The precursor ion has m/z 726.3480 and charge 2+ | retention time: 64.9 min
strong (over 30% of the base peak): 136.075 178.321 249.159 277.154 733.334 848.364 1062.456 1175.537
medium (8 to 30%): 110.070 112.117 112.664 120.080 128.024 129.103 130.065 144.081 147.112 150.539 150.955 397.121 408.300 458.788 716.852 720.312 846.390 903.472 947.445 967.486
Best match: YLIDVDGNGWSGR
Confidence: 90%
Modified residues: none
Calculated mass: 1450.6841 Da
Error: -1.8 ppm
Explained intensity: 52%
Cleavages seen: 5 of 12
Stretches of unproven order: Y1-L2, D4-V5, G7-G9, W10-R13
Annotated peaks:
| m/z | ion |
|---|---|
| 136.075 | Y immonium |
| 249.159 | a(2) |
| 277.154 | b(2) |
| 733.334 | y(7) |
| 848.364 | y(8) |
| 947.445 | b(9) |
| 1062.456 | y(10) |
| 1175.537 | y(11) |

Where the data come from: Species listed for the study: Yarrowia lipolytica and Rhodotorula toruloides. Conditions of this sample: strain: IFO0880; material: cells; method: label-free data-dependent acquisition, Orbitrap Fusion Lumos. The protein sample was treated with trypsin for digestion. The peptide ions were fragmented by HCD.